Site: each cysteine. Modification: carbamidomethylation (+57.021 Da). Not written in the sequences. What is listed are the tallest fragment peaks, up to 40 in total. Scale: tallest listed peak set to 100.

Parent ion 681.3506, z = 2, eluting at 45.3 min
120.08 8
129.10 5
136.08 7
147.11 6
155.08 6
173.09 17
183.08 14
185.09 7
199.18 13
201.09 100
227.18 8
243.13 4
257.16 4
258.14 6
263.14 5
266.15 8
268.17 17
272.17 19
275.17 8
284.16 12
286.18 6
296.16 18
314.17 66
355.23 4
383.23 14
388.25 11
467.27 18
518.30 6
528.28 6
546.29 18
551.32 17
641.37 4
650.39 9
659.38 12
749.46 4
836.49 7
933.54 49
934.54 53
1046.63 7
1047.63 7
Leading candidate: LLELFETEDPR (confidence 0.55) / ELCSEIEILQK (confidence 0.20) / something else (confidence 0.25)
Observed mass: 1360.687 Da
Peak labels, taking the likeliest candidate:
272.17 → y_2
199.18 → a_2
120.08 → imm F
227.18 → b_2
Probably mixed in: EAILPSVVYIQK/2 at m/z 680.40, with y_1 147.11, b_2 201.09, y_2 275.17, b_3 314.17, y_3 388.25, y_4 551.32, y_5 650.39, y_6 749.46, y_7 836.49, y_8 933.54, y_9 1046.63

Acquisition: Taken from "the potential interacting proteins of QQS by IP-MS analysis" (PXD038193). Organism of origin: Arabidopsis thaliana. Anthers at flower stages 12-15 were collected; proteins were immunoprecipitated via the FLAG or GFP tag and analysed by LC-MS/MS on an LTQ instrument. Digestion was done with trypsin. Instrument = LTQ; fragmentation = HCD.